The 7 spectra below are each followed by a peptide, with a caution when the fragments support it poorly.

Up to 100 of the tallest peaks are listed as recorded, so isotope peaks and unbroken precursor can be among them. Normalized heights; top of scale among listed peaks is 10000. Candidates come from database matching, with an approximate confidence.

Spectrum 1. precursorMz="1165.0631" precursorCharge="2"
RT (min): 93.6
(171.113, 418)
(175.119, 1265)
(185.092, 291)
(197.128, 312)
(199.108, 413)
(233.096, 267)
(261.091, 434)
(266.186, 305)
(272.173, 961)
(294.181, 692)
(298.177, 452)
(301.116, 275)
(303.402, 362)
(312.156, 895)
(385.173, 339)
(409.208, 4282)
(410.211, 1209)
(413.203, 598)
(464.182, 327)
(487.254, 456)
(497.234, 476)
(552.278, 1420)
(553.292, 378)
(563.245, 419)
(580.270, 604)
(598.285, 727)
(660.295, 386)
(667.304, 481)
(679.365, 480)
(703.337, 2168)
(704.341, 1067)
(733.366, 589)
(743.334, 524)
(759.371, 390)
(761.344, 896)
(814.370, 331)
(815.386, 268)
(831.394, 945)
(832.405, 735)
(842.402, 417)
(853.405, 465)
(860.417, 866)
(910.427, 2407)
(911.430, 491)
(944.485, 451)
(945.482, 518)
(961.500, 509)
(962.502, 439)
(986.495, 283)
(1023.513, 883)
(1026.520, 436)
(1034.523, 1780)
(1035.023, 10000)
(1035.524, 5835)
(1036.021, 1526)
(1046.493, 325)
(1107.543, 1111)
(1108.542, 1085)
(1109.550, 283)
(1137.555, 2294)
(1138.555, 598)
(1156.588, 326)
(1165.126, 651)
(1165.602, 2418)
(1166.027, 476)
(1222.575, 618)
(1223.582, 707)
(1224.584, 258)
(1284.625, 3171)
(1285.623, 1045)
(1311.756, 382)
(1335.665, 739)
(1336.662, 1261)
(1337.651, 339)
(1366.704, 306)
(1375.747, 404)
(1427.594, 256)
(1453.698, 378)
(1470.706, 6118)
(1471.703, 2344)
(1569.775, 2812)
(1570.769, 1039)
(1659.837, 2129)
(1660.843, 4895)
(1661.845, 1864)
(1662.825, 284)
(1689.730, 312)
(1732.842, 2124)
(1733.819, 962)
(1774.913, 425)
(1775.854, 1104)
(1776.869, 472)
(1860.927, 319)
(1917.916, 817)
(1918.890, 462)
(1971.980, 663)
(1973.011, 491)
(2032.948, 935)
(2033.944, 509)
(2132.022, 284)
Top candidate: EMPPVDPN[Deamidated]ILDYIQPSTQDR - fair
Assignments:
175.119 → y1
703.337 → y6
831.394 → y7
944.485 → y8
1335.665 → y11
1660.843 → y14
1775.854 → y15
1971.980 → y17
986.495 → y17 2+
1035.023 → y18 2+
261.091 → b2
1107.543 → b10
1222.575 → b11
814.370 → y7-NH3
1026.520 → y18-NH3 2+
233.096 → a2
294.181 → internal PPV
312.156 → internal PVD
409.208 → internal PPVD
410.211 → internal PPVD isotope
704.341 → y6 isotope
832.405 → y7 isotope
945.482 → y8 isotope
1035.524 → y18 2+ isotope
1036.021 → y18 2+ 2nd isotope
1108.542 → b10 isotope
1109.550 → b10 2nd isotope
1223.582 → b11 isotope
1224.584 → b11 2nd isotope
1661.845 → y14 isotope
1776.869 → y15 isotope

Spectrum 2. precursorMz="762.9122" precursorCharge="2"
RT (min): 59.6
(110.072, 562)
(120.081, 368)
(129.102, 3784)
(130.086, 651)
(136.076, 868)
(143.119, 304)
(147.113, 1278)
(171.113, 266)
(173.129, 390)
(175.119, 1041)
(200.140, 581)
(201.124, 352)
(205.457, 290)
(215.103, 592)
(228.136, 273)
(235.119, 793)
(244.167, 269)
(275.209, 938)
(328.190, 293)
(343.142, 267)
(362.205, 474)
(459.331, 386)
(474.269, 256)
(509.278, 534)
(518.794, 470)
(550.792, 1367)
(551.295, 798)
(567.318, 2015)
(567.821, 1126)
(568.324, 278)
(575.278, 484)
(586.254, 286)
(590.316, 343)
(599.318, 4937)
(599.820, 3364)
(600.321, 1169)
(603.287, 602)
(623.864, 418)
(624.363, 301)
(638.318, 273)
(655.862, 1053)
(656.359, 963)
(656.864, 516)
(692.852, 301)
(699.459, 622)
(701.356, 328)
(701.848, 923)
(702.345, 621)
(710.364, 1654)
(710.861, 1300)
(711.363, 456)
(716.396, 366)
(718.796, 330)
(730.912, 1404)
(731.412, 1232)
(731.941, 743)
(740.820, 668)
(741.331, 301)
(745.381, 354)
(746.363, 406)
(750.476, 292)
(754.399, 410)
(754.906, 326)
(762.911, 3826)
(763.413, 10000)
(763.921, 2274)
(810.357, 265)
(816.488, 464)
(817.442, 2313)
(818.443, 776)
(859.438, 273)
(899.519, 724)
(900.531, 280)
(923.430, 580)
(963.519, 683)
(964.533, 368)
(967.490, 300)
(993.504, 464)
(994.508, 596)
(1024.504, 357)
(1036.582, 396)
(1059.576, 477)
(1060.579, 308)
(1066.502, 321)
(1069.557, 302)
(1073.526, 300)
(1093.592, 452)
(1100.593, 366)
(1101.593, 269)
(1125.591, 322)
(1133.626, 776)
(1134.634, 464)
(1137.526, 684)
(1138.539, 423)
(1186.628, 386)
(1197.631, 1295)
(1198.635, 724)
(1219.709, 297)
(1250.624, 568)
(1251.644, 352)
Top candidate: VDIPHM[Oxidation]DIEALKK - firm
Modifications: oxidation on M6
Intensity explained: 50%
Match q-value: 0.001
Assignments:
147.113 → y1
275.209 → y2
459.331 → y4
816.488 → y7
963.519 → y8
1100.593 → y9
550.792 → y9 2+
1197.631 → y10
599.318 → y10 2+
655.862 → y11 2+
215.103 → b2
328.190 → b3
1066.502 → b9
1137.526 → b10
1250.624 → b11
129.102 → y1-H2O
130.086 → y1-NH3
899.519 → y8-CH4SO
1036.582 → y9-CH4SO
518.794 → y9-CH4SO 2+
567.318 → y10-CH4SO 2+
590.316 → y10-H2O 2+
623.864 → y11-CH4SO 2+
1073.526 → b10-CH4SO
730.912 → parent-CH4SO 2+
754.399 → parent-NH3 2+
762.911 → parent 2+
110.072 → imm H
551.295 → y9 2+ isotope
567.821 → y10-CH4SO 2+ isotope
568.324 → y10-CH4SO 2+ 2nd isotope
599.820 → y10 2+ isotope
600.321 → y10 2+ 2nd isotope
624.363 → y11-CH4SO 2+ isotope
656.359 → y11 2+ isotope
656.864 → y11 2+ 2nd isotope
731.412 → parent-CH4SO 2+ isotope
754.906 → parent-NH3 2+ isotope
1101.593 → y9 isotope
1138.539 → b10 isotope
1198.635 → y10 isotope

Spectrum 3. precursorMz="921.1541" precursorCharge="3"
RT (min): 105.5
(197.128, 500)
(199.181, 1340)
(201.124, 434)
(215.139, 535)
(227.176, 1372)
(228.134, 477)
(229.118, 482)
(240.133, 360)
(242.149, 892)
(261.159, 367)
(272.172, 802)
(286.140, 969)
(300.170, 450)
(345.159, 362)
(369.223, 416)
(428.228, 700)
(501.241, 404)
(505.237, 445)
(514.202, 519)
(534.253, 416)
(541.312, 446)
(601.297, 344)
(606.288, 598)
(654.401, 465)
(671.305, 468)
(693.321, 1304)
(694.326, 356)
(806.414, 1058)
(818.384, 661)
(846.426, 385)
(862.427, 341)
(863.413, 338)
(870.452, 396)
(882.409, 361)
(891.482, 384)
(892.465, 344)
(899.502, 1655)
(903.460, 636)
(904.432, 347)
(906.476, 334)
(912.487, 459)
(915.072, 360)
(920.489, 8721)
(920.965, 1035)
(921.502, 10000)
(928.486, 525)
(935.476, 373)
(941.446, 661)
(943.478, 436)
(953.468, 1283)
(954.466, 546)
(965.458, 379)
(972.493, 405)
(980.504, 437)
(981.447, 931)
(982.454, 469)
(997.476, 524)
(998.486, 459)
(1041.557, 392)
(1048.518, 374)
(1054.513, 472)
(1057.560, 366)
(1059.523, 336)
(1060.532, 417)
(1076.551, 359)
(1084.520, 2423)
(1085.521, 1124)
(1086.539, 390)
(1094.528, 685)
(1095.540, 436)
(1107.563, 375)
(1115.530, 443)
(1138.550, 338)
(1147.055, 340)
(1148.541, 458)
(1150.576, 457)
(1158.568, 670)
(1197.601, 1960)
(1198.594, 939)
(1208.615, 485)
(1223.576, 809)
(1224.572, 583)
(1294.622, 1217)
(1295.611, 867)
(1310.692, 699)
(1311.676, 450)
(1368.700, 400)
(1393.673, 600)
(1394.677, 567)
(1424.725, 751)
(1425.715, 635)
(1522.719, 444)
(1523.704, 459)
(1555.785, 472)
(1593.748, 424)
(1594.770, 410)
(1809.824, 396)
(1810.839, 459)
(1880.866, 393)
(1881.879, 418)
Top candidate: IILQWLIASEAEVAELYFHDSANK at M+1 - firm
Modifications: none
Intensity explained: 21%
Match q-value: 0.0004
Assignments:
261.159 → y2
534.253 → y5
671.305 → y6
818.384 → y7
981.447 → y8
1094.528 → y9
1223.576 → y10
1294.622 → y11
1393.673 → y12
1522.719 → y13
1593.748 → y14
1809.824 → y16
1880.866 → y17
997.476 → y18 2+
1147.055 → y20 2+
227.176 → b2
654.401 → b5
1138.550 → y20-NH3 2+
199.181 → a2
428.228 → internal LQW
541.312 → internal ILQW
982.454 → y8 isotope
1095.540 → y9 isotope
1224.572 → y10 isotope
1394.677 → y12 isotope
1810.839 → y16 isotope
1881.879 → y17 isotope

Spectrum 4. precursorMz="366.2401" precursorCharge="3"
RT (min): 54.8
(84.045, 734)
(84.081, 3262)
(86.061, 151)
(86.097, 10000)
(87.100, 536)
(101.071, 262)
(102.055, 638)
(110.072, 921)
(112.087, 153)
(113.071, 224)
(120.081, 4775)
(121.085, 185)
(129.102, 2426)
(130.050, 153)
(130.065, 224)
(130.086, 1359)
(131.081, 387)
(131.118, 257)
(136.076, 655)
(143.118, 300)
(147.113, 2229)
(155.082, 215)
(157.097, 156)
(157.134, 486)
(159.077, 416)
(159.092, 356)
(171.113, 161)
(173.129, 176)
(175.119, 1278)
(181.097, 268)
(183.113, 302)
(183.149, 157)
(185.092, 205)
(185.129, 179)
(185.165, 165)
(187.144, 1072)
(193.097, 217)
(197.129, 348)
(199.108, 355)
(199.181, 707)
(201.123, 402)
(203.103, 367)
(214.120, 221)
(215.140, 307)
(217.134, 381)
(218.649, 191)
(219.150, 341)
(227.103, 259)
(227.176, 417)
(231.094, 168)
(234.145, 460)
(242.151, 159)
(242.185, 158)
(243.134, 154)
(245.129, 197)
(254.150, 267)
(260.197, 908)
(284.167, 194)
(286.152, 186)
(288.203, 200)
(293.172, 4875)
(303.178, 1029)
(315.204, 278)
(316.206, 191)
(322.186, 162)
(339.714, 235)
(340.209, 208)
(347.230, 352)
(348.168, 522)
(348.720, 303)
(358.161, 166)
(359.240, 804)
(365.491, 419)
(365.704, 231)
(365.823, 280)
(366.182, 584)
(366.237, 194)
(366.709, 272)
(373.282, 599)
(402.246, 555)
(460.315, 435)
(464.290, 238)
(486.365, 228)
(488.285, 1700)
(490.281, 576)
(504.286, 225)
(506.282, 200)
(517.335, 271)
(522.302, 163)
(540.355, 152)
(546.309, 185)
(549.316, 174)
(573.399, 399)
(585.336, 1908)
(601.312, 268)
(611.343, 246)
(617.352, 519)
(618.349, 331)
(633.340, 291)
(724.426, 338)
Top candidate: ELIS[Dehydrated]VSILLK - fair; or ELISVS[Dehydrated]ILLK - speculative
Assignments for the first candidate:
147.113 → y1
260.197 → y2
373.282 → y3
187.144 → y3 2+
486.365 → y4
573.399 → y5
243.134 → b2
611.343 → b6
724.426 → b7
129.102 → y1-H2O
130.086 → y1-NH3
242.185 → y2-H2O
102.055 → a1
215.140 → a2
366.237 → parent 3+
84.045 → imm E-H2O
84.081 → imm K-NH3
86.097 → imm L/I
87.100 → imm L/I isotope

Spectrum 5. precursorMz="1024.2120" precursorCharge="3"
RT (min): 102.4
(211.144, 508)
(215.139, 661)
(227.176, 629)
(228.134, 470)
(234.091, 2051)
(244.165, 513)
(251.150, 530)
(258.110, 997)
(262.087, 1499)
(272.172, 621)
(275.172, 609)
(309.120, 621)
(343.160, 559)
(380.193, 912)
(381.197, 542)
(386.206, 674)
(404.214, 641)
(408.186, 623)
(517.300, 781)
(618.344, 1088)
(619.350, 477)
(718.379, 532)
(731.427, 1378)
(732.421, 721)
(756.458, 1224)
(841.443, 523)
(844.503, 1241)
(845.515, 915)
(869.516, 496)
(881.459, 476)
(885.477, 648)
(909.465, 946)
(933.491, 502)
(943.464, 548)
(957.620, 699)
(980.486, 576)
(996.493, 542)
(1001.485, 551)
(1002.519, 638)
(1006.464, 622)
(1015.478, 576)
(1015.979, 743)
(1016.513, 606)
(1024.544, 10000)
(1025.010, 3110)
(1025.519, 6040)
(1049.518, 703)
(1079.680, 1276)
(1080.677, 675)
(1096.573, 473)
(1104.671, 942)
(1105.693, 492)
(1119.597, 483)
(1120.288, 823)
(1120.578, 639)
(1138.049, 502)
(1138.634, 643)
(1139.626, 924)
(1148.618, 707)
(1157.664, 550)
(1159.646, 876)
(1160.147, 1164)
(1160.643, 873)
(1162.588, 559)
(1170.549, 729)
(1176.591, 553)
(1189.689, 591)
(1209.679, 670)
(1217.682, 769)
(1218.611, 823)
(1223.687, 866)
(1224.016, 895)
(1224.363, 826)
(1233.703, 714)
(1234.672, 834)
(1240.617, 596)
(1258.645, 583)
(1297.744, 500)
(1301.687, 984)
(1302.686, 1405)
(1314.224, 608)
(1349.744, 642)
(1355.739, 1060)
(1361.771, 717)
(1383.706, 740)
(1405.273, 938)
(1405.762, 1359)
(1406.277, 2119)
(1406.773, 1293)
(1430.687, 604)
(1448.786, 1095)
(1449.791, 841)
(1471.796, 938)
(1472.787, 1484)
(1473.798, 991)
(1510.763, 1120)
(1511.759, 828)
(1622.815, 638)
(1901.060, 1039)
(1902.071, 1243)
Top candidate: SC[Propionamide]TDSELLLHPELLSQEFLLLTLEQK - tentative
Assignments:
275.172 → y2
404.214 → y3
517.300 → y4
618.344 → y5
731.427 → y6
844.503 → y7
1104.671 → y9
1233.703 → y10
1361.771 → y11
1448.786 → y12
1901.060 → y16
1405.273 → y24 2+
262.087 → b2
1170.549 → b10
1622.815 → b14
386.206 → y3-H2O
1015.478 → b9-H2O
1218.611 → b21-NH3 2+
234.091 → a2
619.350 → y5 isotope
1449.791 → y12 isotope
1902.071 → y16 isotope

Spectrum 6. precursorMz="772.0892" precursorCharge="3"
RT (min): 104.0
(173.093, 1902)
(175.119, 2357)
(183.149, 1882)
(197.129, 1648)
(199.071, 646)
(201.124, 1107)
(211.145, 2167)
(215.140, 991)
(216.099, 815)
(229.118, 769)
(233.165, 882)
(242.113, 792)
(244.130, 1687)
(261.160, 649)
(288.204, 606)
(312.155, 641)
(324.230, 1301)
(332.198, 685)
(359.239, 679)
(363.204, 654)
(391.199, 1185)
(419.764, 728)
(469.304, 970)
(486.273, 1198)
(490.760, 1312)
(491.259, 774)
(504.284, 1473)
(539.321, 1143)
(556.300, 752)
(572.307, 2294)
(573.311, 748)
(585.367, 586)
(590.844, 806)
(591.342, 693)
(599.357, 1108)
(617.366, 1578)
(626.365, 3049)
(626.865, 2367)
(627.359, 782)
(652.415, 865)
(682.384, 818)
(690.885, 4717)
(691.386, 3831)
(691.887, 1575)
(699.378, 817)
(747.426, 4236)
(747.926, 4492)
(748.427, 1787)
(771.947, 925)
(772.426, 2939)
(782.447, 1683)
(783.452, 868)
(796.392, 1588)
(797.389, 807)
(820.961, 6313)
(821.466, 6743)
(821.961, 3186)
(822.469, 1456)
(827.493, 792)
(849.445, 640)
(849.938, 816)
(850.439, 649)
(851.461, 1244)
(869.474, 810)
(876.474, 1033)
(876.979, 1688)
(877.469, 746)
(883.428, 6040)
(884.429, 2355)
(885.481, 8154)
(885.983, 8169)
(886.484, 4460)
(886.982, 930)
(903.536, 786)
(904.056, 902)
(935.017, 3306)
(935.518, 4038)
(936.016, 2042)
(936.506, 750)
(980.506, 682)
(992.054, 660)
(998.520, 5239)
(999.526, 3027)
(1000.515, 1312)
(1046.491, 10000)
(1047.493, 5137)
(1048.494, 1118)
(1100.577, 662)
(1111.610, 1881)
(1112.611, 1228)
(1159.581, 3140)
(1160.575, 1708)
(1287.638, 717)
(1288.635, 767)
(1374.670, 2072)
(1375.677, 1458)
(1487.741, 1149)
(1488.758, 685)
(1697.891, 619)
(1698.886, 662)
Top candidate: TAAFLLPILSQIYSD[Dehydrated]GPGEALR - good
Modifications: dehydration on D15
Intensity explained: 31%
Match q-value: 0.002
Assignments:
175.119 → y1
288.204 → y2
359.239 → y3
699.378 → y7
796.392 → y8
883.428 → y9
1046.491 → y10
1159.581 → y11
1287.638 → y12
1374.670 → y13
1487.741 → y14
1697.891 → y16
849.445 → y16 2+
173.093 → b2
244.130 → b3
391.199 → b4
504.284 → b5
617.366 → b6
827.493 → b8
486.273 → b5-H2O
599.357 → b6-H2O
363.204 → a4
324.230 → internal LLP
332.198 → internal AFL
539.321 → internal PILSQ
797.389 → y8 isotope
884.429 → y9 isotope
1047.493 → y10 isotope
1048.494 → y10 2nd isotope
1160.575 → y11 isotope
1288.635 → y12 isotope
1375.677 → y13 isotope
1698.886 → y16 isotope

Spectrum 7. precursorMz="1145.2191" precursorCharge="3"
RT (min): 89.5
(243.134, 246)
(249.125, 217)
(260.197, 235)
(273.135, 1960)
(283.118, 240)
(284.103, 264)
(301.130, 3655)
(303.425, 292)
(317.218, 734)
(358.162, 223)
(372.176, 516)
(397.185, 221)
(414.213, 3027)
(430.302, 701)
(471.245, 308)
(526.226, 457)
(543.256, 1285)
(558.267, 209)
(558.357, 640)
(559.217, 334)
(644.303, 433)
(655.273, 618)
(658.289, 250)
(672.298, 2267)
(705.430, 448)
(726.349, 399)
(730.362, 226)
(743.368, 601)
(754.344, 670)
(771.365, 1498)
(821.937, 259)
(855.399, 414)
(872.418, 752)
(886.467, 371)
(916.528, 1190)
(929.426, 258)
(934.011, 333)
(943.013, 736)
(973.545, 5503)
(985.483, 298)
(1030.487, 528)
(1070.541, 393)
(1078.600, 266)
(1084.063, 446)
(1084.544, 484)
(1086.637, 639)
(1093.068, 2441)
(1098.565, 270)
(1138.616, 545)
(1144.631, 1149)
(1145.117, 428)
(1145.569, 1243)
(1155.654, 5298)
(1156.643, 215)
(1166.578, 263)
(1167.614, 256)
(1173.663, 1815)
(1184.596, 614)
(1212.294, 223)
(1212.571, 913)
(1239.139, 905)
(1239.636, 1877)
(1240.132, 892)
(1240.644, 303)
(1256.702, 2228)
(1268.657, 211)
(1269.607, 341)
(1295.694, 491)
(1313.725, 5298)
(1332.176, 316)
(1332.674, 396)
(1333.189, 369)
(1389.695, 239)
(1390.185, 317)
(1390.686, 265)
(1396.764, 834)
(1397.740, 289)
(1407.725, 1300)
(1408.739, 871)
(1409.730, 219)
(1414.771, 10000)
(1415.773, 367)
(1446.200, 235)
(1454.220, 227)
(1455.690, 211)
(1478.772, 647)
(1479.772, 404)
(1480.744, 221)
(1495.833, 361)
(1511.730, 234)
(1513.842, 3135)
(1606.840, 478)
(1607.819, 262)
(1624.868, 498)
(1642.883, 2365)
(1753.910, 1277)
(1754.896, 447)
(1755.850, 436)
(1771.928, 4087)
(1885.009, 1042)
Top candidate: FTYDQDGEPIQTFHFQAPTMATYQVVELR at M+1 - fair
Assignments:
1078.600 → y9
1407.725 → y12
1478.772 → y13
1606.840 → y14
1753.910 → y15
1239.139 → y21 2+
1332.176 → y23 2+
1389.695 → y24 2+
249.125 → b2
655.273 → b5
1239.636 → y21 2+ isotope
1240.132 → y21 2+ 2nd isotope
1240.644 → y21 2+ 3rd isotope
1332.674 → y23 2+ isotope
1408.739 → y12 isotope
1479.772 → y13 isotope

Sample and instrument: Organism(s): Homo sapiens. Sample details: material: anti-Flag immunoprecipitate from whole-cell lysate; extract: Flag affinity pull-down, SDS-PAGE gel bands. Proteolysis was carried out with trypsin. Precursors were fragmented using HCD; instrument: Q Exactive HF.